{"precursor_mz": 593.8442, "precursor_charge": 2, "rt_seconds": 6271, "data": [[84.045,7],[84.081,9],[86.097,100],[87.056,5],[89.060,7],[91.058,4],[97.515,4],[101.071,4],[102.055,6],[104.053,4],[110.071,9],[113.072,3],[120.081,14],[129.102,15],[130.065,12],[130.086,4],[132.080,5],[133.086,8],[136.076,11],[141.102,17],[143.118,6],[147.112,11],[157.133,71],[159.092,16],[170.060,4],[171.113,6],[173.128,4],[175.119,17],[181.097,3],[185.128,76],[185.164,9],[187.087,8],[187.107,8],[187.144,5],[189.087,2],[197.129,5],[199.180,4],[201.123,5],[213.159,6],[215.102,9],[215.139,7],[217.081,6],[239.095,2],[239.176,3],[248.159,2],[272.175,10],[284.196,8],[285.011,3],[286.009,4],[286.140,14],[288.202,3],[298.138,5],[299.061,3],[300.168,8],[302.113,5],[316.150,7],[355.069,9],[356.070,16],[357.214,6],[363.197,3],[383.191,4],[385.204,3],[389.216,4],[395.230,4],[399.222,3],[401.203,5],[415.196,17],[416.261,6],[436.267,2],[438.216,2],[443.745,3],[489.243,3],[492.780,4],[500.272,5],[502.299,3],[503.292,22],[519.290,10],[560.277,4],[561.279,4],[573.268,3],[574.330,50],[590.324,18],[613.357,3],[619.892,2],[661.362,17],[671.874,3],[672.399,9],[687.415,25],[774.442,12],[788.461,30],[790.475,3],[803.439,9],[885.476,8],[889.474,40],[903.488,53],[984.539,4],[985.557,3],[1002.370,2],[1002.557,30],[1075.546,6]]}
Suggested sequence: ALVDTLASQIR (secure)
Chemical formula: C51H91N15O17; Theoretical neutral mass: 1185.6717 Da; Intensity explained: 56%; Cleavages seen: 9 of 10; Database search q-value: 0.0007; Stretches of unproven order: A1-L2
Assigned peaks:
  84.045 Q-NH3 immonium
  86.097 L/I immonium
  101.071 Q immonium
  157.133 a2
  175.119 y1
  185.128 b2
  185.164 int LV-CO
  187.107 int VD-CO
  187.144 int TL-CO
  189.087 int DT-CO
  197.129 int TL-H2O
  213.159 int LV
  215.102 int VD
  215.139 int TL
  217.081 int DT
  284.196 b3
  288.202 y2
  298.138 int VDT-H2O
  316.150 int VDT
  399.222 b4
  401.203 int DTLA
  416.261 y3
  492.780 y9-H2O^2
  500.272 b5
  503.292 y4
  574.330 y5
  613.357 b6
  687.415 y6
  788.461 y7
  885.476 y8-H2O
  903.488 y8
  984.539 y9-H2O
  1002.557 y9

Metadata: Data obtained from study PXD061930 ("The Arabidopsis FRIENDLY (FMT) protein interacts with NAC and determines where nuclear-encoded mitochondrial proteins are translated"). Sample: Arabidopsis thaliana. Seedlings grown 8 days in liquid medium, labelled 6 h with 100 µM biotin (optionally 1 h cycloheximide pre-treatment); streptavidin purification of biotinylated proteins, on-bead trypsin digestion; EASY-nLC 1000 with Q Exactive Plus. The sample: material: seedlings; time: 8 days growth, 6 h biotin labelling; medium: liquid medium; extract: streptavidin-purified biotinylated proteins, on-bead trypsin digest. Cleavage enzyme: trypsin. The instrument was Q Exactive Plus.